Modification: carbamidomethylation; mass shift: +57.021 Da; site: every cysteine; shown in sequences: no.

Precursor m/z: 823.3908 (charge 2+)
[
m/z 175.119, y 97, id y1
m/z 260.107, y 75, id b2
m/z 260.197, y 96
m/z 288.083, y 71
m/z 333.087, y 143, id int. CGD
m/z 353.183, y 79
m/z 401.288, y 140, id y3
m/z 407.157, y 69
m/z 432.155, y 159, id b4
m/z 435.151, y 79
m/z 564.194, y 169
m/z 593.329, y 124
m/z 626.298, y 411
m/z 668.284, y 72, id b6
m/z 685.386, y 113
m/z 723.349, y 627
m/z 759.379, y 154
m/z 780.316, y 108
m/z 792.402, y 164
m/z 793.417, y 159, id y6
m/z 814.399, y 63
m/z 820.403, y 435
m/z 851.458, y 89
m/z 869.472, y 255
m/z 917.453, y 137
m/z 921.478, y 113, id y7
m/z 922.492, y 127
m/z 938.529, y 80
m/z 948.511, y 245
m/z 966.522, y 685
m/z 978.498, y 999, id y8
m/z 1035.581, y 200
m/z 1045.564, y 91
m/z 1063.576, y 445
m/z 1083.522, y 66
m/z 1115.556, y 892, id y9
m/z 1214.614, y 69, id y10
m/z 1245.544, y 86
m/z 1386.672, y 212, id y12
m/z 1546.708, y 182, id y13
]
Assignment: VCGDVHGQYNDLLR, secure
Modifications: only the fixed ones
Molecular formula: C69H108N22O23S
Calculated monoisotopic mass: 1644.7678 Da
Precursor error: -0.5 ppm
Matched intensity: 39%
Cleavages seen: 9 of 13
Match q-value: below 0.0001
Protein match: Serine/threonine-protein phosphatase (g.5197, A0A1B6G3M5)
Location: 59-72
Precursor neutral mass: 1644.767 Da
Residues whose order the peaks leave open: G3-D4, Y9-D11

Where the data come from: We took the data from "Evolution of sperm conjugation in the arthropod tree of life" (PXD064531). Conditions of this sample: organism: Cuerna striata; material: spermatostyles (pooled from several males); extract: SDS-PAGE gel slice, in-gel tryptic digest; fraction: gel slice 3. Digestion was done with trypsin. Acquisition instrument: Orbitrap Fusion Lumos.